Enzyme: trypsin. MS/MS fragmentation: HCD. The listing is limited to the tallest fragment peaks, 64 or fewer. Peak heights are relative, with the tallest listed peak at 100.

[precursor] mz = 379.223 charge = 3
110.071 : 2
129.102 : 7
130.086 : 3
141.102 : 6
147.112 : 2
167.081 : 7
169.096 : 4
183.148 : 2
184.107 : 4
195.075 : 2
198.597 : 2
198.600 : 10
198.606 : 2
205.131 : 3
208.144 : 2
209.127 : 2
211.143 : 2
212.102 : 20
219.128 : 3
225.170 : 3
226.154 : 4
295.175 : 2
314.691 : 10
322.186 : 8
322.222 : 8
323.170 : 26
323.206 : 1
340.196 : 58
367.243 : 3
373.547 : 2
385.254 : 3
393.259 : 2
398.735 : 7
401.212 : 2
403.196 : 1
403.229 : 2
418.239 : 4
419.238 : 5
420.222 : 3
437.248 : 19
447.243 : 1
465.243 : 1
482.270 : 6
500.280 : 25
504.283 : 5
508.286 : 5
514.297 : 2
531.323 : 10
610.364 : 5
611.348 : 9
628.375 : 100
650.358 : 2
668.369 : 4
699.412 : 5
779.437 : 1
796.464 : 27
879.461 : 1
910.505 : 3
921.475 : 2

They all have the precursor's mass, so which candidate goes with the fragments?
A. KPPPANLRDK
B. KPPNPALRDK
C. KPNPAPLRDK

Best fit: C

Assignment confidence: 99%
Peak assignments:
mz,ion
147.112,y1
418.239,y3
531.323,y4
628.375,y5
314.691,y5++
699.412,y6
796.464,y7
398.735,y7++
910.505,y8
504.283,y9++
226.154,b2
340.196,b3
437.248,b4
219.128,b4++
508.286,b5
129.102,y1-H2O
130.086,y1-NH3
401.212,y3-NH3
514.297,y4-NH3
610.364,y5-H2O
611.348,y5-NH3
779.437,y7-NH3
447.243,y8-NH3++
208.144,b2-H2O
209.127,b2-NH3
322.186,b3-H2O
323.170,b3-NH3
419.238,b4-H2O
420.222,b4-NH3
373.547,prec-NH3+++
141.102,PA-CO internal
169.096,PA internal
183.148,PL-CO internal
184.107,PN-CO internal
211.143,PL internal
212.102,PN internal
367.243,PLR internal
482.270,PLRD internal
650.358,PAPLRD internal